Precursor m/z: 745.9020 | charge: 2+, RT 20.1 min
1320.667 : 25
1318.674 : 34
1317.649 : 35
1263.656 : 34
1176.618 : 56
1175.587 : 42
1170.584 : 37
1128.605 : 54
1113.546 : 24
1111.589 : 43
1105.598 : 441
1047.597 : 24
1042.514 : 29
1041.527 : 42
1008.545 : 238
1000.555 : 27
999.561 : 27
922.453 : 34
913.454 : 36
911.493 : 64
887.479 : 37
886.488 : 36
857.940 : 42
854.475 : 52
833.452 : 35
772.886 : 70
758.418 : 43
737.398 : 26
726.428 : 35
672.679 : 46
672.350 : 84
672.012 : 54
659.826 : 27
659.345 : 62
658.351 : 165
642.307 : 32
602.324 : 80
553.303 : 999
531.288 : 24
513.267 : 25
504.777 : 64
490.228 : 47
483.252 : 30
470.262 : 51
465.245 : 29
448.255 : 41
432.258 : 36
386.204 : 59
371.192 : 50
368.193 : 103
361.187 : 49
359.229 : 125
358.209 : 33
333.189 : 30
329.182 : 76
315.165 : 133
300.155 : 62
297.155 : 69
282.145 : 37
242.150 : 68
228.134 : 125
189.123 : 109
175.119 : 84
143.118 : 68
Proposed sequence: [Acetyl]-KGSAPPGPVPEGSIR
P(correct): 90%
Lower-ranked matches: K[Acetyl]GSAPPGPVPEGSIR, 5%
Localization is not certain.
PTMs: acetylation on the N-terminus
Residues whose order the peaks leave open: K1-G2, P8-V9, P10-E11, G12-I14
Assignments (top candidate): 553.303 y11 2+, 1105.598 y11, 1008.545 y10, 658.351 y6, 315.165 b3, 228.134 b2, 368.193 b4-H2O, 175.119 y1, 297.155 b3-H2O, 143.118 a1, 504.777 y10 2+, 911.493 y9, 386.204 b4, 854.475 y8, 1041.527 b11-H2O, 448.255 int(PPGPV), 432.258 y4, 833.452 b9, 1263.656 y13, 358.209 y3-NH3, 483.252 b5, 1042.514 b11-NH3, 465.245 b5-H2O

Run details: Sample from Homo sapiens. A COFRADIC protocol is applied to enrich ubiquitinated peptides from a native human Jurkat cell lysate and map endogenous ubiquitination sites without tagged ubiquitin or remnant antibodies. A single lysate was processed and its COFRADIC fractions were analysed separately by LC-MS/MS. The fragments were produced by HCD.